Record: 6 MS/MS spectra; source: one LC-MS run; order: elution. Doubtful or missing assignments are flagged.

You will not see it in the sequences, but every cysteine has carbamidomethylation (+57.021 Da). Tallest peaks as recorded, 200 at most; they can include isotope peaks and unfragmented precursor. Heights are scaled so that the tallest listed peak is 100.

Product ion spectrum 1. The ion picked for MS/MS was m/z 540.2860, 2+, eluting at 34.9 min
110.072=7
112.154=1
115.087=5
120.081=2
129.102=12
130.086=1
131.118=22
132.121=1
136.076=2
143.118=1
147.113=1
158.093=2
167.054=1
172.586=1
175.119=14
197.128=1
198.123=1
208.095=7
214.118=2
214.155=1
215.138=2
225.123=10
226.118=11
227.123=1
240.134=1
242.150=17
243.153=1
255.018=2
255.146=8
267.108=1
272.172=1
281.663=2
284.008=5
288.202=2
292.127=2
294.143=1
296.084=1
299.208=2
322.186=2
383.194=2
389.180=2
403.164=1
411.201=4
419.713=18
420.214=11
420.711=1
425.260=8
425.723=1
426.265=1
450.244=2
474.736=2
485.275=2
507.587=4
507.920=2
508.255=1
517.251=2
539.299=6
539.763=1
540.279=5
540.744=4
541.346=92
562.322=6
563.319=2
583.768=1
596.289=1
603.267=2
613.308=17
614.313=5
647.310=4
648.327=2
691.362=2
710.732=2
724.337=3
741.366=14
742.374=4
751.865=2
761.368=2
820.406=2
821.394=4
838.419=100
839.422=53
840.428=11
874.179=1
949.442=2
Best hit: LQPQYQFR
ID confidence: 0.99
Mass error: +1.4 ppm | Share of listed intensity explained: 55% | Taxon: Homo sapiens
Annotated peaks: 120.081 (F immonium), 136.076 (Y immonium), 158.093 (y1-NH3), 175.119 (y1), 198.123 (internal-QP-CO), 214.155 (a2), 225.123 (b2-NH3), 226.118 (internal-QP), 227.123 (internal-QP iso1), 242.150 (b2), 243.153 (b2 iso1), 292.127 (internal-QY), 322.186 (y2), 389.180 (internal-PQY), 411.201 (y6-NH3^2), 419.713 (y6^2), 420.214 (y6^2 iso1), 450.244 (y3), 613.308 (y4), 614.313 (y4 iso1), 724.337 (y5-NH3), 741.366 (y5), 742.374 (y5 iso1), 821.394 (y6-NH3), 838.419 (y6), 839.422 (y6 iso1), 840.428 (y6 iso2)

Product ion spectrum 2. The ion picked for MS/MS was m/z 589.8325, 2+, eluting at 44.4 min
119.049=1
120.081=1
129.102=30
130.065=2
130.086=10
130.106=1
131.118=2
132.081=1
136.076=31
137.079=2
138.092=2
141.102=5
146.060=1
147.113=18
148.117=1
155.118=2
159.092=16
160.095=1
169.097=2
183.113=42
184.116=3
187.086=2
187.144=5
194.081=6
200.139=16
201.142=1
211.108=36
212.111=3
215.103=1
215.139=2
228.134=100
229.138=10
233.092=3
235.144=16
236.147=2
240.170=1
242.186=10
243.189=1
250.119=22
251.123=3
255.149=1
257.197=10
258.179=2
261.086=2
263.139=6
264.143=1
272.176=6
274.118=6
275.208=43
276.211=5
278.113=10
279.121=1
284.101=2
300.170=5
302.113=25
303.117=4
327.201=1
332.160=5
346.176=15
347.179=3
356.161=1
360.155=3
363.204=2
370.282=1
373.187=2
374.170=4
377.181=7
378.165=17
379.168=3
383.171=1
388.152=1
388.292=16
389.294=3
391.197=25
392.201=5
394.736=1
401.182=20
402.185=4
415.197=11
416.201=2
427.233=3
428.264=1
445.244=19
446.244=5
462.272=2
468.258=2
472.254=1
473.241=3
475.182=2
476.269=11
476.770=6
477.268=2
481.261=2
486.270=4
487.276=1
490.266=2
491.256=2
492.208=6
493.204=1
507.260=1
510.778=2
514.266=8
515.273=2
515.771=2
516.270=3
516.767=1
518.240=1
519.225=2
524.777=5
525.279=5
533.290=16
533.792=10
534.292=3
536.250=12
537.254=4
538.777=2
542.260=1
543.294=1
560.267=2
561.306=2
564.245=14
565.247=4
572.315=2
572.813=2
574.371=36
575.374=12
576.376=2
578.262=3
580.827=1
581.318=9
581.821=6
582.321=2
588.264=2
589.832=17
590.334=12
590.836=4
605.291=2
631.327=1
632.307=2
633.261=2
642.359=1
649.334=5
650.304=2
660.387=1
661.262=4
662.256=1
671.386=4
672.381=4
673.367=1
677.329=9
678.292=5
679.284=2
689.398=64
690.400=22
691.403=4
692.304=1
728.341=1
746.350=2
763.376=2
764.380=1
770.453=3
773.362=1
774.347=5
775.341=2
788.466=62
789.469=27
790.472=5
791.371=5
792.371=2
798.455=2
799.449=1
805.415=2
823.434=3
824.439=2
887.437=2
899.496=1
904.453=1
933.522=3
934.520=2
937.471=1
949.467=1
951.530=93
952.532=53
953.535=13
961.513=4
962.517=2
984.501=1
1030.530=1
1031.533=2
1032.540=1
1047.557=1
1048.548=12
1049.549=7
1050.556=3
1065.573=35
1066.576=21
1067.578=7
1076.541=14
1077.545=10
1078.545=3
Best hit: LNYVDWIKK
ID confidence: 0.99
Mass error: +0.8 ppm | Share of listed intensity explained: 81% | Taxon: Homo sapiens
Annotated peaks: 129.102 (y1-H2O), 130.086 (y1-NH3), 130.106 (y1-H2O iso1), 136.076 (Y immonium), 137.079 (Y immonium iso1), 147.113 (y1), 148.117 (y1 iso1), 159.092 (W immonium), 160.095 (W immonium iso1), 200.139 (a2), 201.142 (a2 iso1), 211.108 (b2-NH3), 212.111 (b2-NH3 iso1), 215.103 (internal-VD), 228.134 (b2), 229.138 (b2 iso1), 235.144 (internal-YV-CO), 236.147 (internal-YV-CO iso1), 242.186 (internal-IK), 243.189 (internal-IK iso1), 250.119 (internal-NY-CO), 251.123 (internal-NY-CO iso1), 257.197 (y2-H2O), 258.179 (y2-NH3), 263.139 (internal-YV), 264.143 (internal-YV iso1), 272.176 (internal-WI-CO), 274.118 (internal-DW-CO), 275.208 (y2), 276.211 (y2 iso1), 278.113 (internal-NY), 300.170 (internal-WI), 302.113 (internal-DW), 303.117 (internal-DW iso1), 363.204 (a3), 370.282 (y3-H2O), 373.187 (b3-H2O), 374.170 (b3-NH3), 377.181 (internal-NYV), 378.165 (internal-YVD), 379.168 (internal-YVD iso1), 388.292 (y3), 389.294 (y3 iso1), 391.197 (b3), 392.201 (b3 iso1), 394.736 (y6^2), 401.182 (internal-VDW), 402.185 (internal-VDW iso1), 415.197 (internal-DWI), 416.201 (internal-DWI iso1), 428.264 (internal-WIK), 462.272 (a4), 472.254 (b4-H2O), 473.241 (b4-NH3), 476.269 (y7^2), 476.770 (y7^2 iso1), 477.268 (y7^2 iso2), 490.266 (b4), 492.208 (internal-NYVD), 514.266 (internal-VDWI), 515.273 (internal-VDWI iso1), 524.777 (y8-NH3^2), 525.279 (y8-NH3^2 iso1), 533.290 (y8^2), 533.792 (y8^2 iso1), 534.292 (y8^2 iso2), 543.294 (internal-DWIK), 564.245 (internal-YVDW), 565.247 (internal-YVDW iso1), 574.371 (y4), 575.374 (y4 iso1), 576.376 (y4 iso2), 580.827 (precursor-H2O^2), 581.318 (precursor-NH3^2), 581.821 (precursor-NH3^2 iso1), 582.321 (precursor-NH3^2 iso2), 589.832 (precursor^2), 590.334 (precursor^2 iso1), 590.836 (precursor^2 iso2), 605.291 (b5), 671.386 (y5-H2O), 689.398 (y5), 690.400 (y5 iso1), 691.403 (y5 iso2), 763.376 (a6), 764.380 (a6 iso1), 770.453 (y6-H2O), 773.362 (b6-H2O), 774.347 (b6-NH3), 788.466 (y6), 789.469 (y6 iso1), 790.472 (y6 iso2), 791.371 (b6), 792.371 (b6 iso1), 887.437 (b7-NH3), 904.453 (b7), 933.522 (y7-H2O), 934.520 (y7-H2O iso1), 951.530 (y7), 952.532 (y7 iso1), 953.535 (y7 iso2), 1047.557 (y8-H2O), 1048.548 (y8-NH3), 1049.549 (y8-NH3 iso1), 1050.556 (y8-NH3 iso2), 1065.573 (y8), 1066.576 (y8 iso1), 1067.578 (y8 iso2)

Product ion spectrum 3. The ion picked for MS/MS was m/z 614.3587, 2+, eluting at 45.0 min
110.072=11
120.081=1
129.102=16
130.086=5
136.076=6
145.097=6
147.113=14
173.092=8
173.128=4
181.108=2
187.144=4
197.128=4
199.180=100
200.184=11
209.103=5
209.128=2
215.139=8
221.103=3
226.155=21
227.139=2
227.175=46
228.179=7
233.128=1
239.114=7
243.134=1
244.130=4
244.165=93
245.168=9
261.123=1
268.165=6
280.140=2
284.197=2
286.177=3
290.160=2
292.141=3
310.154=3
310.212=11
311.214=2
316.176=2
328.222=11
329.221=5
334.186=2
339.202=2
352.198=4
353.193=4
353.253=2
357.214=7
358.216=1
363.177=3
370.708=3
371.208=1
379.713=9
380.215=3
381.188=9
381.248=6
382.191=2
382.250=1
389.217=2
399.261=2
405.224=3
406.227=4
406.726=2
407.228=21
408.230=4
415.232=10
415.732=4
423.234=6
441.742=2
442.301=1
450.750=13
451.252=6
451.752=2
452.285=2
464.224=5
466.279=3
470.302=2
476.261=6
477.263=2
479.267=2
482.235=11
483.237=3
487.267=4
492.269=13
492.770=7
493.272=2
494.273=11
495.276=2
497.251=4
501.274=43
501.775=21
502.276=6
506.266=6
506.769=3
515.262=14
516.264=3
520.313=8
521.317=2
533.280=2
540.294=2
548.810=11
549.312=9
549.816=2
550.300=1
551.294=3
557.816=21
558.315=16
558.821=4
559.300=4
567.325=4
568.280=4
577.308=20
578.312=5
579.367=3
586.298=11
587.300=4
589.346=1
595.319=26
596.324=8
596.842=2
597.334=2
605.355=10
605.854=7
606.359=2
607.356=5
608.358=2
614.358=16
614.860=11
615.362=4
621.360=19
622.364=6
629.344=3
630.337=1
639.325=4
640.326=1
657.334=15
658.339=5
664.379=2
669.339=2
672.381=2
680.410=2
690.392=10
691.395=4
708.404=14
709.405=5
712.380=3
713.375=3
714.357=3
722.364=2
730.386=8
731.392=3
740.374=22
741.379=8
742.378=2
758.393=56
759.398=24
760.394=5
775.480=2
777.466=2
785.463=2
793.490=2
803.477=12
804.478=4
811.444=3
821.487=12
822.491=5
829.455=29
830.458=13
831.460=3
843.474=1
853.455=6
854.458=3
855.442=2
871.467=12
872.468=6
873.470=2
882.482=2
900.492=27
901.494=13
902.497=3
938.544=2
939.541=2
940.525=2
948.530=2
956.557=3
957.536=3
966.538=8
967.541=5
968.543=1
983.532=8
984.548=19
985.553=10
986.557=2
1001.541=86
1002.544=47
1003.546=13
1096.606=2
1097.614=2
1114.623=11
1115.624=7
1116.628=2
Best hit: ILTAAHTLYPK
ID confidence: 0.80
Competing matches: ILTAAHTIYPK [0.15]
Annotated peaks (first sequence): 110.072 (H immonium), 129.102 (y1-H2O), 130.086 (y1-NH3), 136.076 (Y immonium), 145.097 (internal-TA-CO), 147.113 (y1), 173.092 (internal-TA), 181.108 (internal-AH-CO), 187.144 (internal-LT-CO), 197.128 (internal-LT-H2O), 199.180 (a2), 200.184 (a2 iso1), 209.103 (internal-AH), 215.139 (internal-LT), 221.103 (internal-HT-H2O), 226.155 (y2-H2O), 227.139 (y2-NH3), 227.175 (b2), 228.179 (b2 iso1), 233.128 (internal-YP-CO), 239.114 (internal-HT), 244.130 (internal-TAA), 244.165 (y2), 245.168 (y2 iso1), 261.123 (internal-YP), 268.165 (internal-LTA-H2O), 280.140 (internal-AAH), 286.177 (internal-LTA), 310.212 (b3-H2O), 311.214 (b3-H2O iso1), 328.222 (b3), 334.186 (internal-HTL-H2O), 352.198 (internal-HTL), 357.214 (internal-LTAA), 358.216 (internal-LTAA iso1), 370.708 (y6-H2O^2), 371.208 (y6-H2O^2 iso1), 379.713 (y6^2), 380.215 (y6^2 iso1), 381.188 (internal-TAAH), 381.248 (b4-H2O), 382.191 (internal-TAAH iso1), 382.250 (b4-H2O iso1), 389.217 (y3-H2O), 399.261 (b4), 406.227 (y7-H2O^2), 406.726 (y7-H2O^2 iso1), 407.228 (y3), 408.230 (y3 iso1), 415.232 (y7^2), 415.732 (y7^2 iso1), 423.234 (internal-AHTL), 441.742 (y8-H2O^2), 442.301 (a5), 450.750 (y8^2), 451.252 (y8^2 iso1), 451.752 (y8^2 iso2), 452.285 (b5-H2O), 470.302 (b5), 492.269 (y9-H2O^2), 492.770 (y9-H2O^2 iso1), 493.272 (y9-H2O^2 iso2), 501.274 (y9^2), 501.775 (y9^2 iso1), 502.276 (y9^2 iso2), 515.262 (internal-HTLY), 516.264 (internal-HTLY iso1), 520.313 (y4), 521.317 (y4 iso1), 548.810 (y10-H2O^2), 549.312 (y10-H2O^2 iso1), 549.816 (y10-H2O^2 iso2), 557.816 (y10^2), 558.315 (y10^2 iso1), 558.821 (y10^2 iso2), 589.346 (b6-H2O), 605.355 (precursor-H2O^2), 605.854 (precursor-H2O^2 iso1), 606.359 (precursor-H2O^2 iso2), 607.356 (b6), 608.358 (b6 iso1), 614.358 (precursor^2), 614.860 (precursor^2 iso1), 615.362 (precursor^2 iso2), 621.360 (y5), 622.364 (y5 iso1), 680.410 (a7), 690.392 (b7-H2O), 691.395 (b7-H2O iso1), 708.404 (b7), 709.405 (b7 iso1), 793.490 (a8), 803.477 (b8-H2O), 804.478 (b8-H2O iso1), 811.444 (y7-H2O), 821.487 (b8), 822.491 (b8 iso1), 829.455 (y7), 830.458 (y7 iso1), 831.460 (y7 iso2), 882.482 (y8-H2O), 900.492 (y8), 901.494 (y8 iso1), 902.497 (y8 iso2), 956.557 (a9), 966.538 (b9-H2O), 967.541 (b9-H2O iso1), 968.543 (b9-H2O iso2), 983.532 (y9-H2O), 984.548 (b9), 985.553 (b9 iso1), 986.557 (b9 iso2), 1001.541 (y9), 1002.544 (y9 iso1), 1003.546 (y9 iso2), 1096.606 (y10-H2O), 1097.614 (y10-H2O iso1), 1114.623 (y10), 1115.624 (y10 iso1), 1116.628 (y10 iso2)

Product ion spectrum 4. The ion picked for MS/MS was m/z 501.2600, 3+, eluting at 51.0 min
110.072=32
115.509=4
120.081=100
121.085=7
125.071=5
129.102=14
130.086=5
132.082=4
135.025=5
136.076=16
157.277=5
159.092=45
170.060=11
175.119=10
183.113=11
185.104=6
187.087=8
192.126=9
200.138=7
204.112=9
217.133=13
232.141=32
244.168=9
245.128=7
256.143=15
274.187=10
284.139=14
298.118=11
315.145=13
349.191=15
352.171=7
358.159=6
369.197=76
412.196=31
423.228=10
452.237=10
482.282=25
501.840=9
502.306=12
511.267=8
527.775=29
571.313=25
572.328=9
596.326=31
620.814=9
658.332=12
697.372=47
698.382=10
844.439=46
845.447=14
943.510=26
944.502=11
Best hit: FPWQVFTNIHGR
ID confidence: 0.99
Mass error: -3.0 ppm | Share of listed intensity explained: 75% | Taxon: Homo sapiens
Annotated peaks: 110.072 (H immonium), 120.081 (F immonium), 121.085 (F immonium iso1), 159.092 (W immonium), 175.119 (y1), 185.104 (y3^2), 217.133 (a2), 232.141 (y2), 245.128 (b2), 256.143 (internal-PW-CO), 284.139 (internal-PW), 315.145 (internal-WQ), 349.191 (y6^2), 352.171 (y3-NH3), 369.197 (y3), 412.196 (internal-PWQ), 452.237 (y11^3), 482.282 (y4), 511.267 (internal-PWQV), 527.775 (y9-NH3^2), 596.326 (y5), 620.814 (y10-NH3^2), 658.332 (b5), 697.372 (y6), 698.382 (y6 iso1), 844.439 (y7), 845.447 (y7 iso1), 943.510 (y8)

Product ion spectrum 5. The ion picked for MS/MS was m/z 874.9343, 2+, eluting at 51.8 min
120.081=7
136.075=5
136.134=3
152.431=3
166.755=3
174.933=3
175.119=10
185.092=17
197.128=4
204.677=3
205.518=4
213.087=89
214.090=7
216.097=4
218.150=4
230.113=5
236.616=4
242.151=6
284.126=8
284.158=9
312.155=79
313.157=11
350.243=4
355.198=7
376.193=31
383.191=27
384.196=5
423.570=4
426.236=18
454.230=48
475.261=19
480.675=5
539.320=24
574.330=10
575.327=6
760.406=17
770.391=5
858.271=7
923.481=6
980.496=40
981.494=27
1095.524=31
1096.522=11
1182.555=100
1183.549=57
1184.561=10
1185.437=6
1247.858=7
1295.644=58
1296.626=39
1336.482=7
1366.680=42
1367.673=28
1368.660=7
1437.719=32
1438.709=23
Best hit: PDVAALSDGYWVVSNR
ID confidence: 0.99
Mass error: +0.6 ppm | Share of listed intensity explained: 81% | Taxon: Homo sapiens
Annotated peaks: 136.075 (Y immonium), 175.119 (y1), 185.092 (a2), 213.087 (b2), 214.090 (b2 iso1), 242.151 (internal-VAA), 284.158 (a3), 312.155 (b3), 313.157 (b3 iso1), 355.198 (a4), 376.193 (y3), 383.191 (b4), 384.196 (b4 iso1), 426.236 (a5), 454.230 (b5), 475.261 (y4), 574.330 (y5), 760.406 (y6), 923.481 (y7), 980.496 (y8), 981.494 (y8 iso1), 1095.524 (y9), 1096.522 (y9 iso1), 1182.555 (y10), 1183.549 (y10 iso1), 1184.561 (y10 iso2), 1295.644 (y11), 1366.680 (y12), 1367.673 (y12 iso1), 1437.719 (y13)

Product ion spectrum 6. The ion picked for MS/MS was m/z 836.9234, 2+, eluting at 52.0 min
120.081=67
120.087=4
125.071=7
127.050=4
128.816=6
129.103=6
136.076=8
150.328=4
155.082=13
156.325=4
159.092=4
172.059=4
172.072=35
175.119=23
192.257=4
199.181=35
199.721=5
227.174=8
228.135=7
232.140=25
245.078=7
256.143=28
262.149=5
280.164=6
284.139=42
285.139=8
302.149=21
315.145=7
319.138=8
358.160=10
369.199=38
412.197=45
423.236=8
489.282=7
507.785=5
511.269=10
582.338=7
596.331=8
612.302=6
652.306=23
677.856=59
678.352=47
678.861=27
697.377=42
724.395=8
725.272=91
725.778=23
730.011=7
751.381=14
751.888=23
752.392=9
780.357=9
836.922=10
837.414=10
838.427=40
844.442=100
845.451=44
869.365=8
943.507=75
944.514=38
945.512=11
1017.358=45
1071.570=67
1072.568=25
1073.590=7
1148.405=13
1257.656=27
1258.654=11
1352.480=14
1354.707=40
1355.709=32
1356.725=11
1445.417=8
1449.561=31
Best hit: GNFPWQVFTNIHGR
ID confidence: 0.99
Mass error: +3.1 ppm | Share of listed intensity explained: 64% | Taxon: Homo sapiens
Annotated peaks: 120.081 (F immonium), 159.092 (W immonium), 172.072 (b2), 175.119 (y1), 228.135 (internal-QV), 232.140 (y2), 256.143 (internal-PW-CO), 284.139 (internal-PW), 315.145 (internal-WQ), 319.138 (b3), 369.199 (y3), 412.197 (internal-PWQ), 511.269 (internal-PWQV), 596.331 (y5), 677.856 (y11^2), 678.352 (y11^2 iso1), 697.377 (y6), 751.381 (y12^2), 751.888 (y12^2 iso1), 752.392 (y12^2 iso2), 836.922 (precursor^2), 844.442 (y7), 845.451 (y7 iso1), 943.507 (y8), 944.514 (y8 iso1), 945.512 (y8 iso2), 1071.570 (y9), 1072.568 (y9 iso1), 1257.656 (y10), 1258.654 (y10 iso1), 1354.707 (y11), 1355.709 (y11 iso1)

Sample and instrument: The origin of the sample is Homo sapiens. The technique used to fragment the peptides was HCD.